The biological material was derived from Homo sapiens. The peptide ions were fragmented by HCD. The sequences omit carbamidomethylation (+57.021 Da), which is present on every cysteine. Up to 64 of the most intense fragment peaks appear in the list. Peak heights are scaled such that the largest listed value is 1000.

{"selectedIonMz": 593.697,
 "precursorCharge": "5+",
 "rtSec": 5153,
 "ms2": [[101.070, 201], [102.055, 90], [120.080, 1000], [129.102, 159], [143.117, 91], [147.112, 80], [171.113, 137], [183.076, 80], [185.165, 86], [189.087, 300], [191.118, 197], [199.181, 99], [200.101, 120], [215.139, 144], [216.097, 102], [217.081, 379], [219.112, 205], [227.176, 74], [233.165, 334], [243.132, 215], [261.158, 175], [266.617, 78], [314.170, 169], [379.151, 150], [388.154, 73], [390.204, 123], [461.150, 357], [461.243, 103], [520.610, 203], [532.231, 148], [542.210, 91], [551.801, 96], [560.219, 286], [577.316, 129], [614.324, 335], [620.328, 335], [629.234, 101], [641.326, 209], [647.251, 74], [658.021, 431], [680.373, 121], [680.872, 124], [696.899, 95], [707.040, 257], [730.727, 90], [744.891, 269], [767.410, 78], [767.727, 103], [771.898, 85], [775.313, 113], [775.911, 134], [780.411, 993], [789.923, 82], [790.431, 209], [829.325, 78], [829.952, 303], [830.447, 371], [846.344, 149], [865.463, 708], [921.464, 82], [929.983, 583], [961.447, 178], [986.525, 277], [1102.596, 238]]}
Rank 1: SEEDVSQAFLEAVAEEKPHVKPYFSK - 99%
Mods: none
Chemical formula: C134H202N32O44
Cleavages seen: 16 of 25
Protein: Myosin light chain kinase, smooth muscle (MYLK, Q15746)
Residues: 1788-1813
Precursor neutral mass: 2963.449 Da
Marked peaks: 120.080 is immonium F; 780.411 is y13^2+; 865.463 is y15^2+; 929.983 is y16^2+; 658.021 is y17^3+; 217.081 is b2; 830.447 is y14^2+ iso1; 461.150 is b4; 620.328 is y16^3+; 233.165 is int FL-28; 829.952 is y14^2+; 189.087 is a2; 560.219 is b5; 986.525 is y17^2+; 744.891 is y12^2+; 707.040 is y18^3+; 1102.596 is y9; 243.132 is int LE; 641.326 is y5; 219.112 is int AF; 520.610 is y13^3+; 101.070 is immonium Q; 191.118 is int AF-28; 261.158 is int FL; 314.170 is int LEA; 129.102 is y1-18; 846.344 is b8; 215.139 is int LE-28; 171.113 is int AV; 577.316 is y15^3+; 680.872 is y11^2+ iso1; 390.204 is int FLE; 680.373 is y11^2+; 200.101 is int QA; 775.313 is b7; 216.097 is int SQ; 629.234 is b6-18; 551.801 is y9^2+; 143.117 is int AV-28; 542.210 is b5-18; 102.055 is immonium E; 730.727 is y19^3+; 771.898 is y13-17^2+; 921.464 is y16-17^2+; 147.112 is y1; 829.325 is b8-17; 647.251 is b6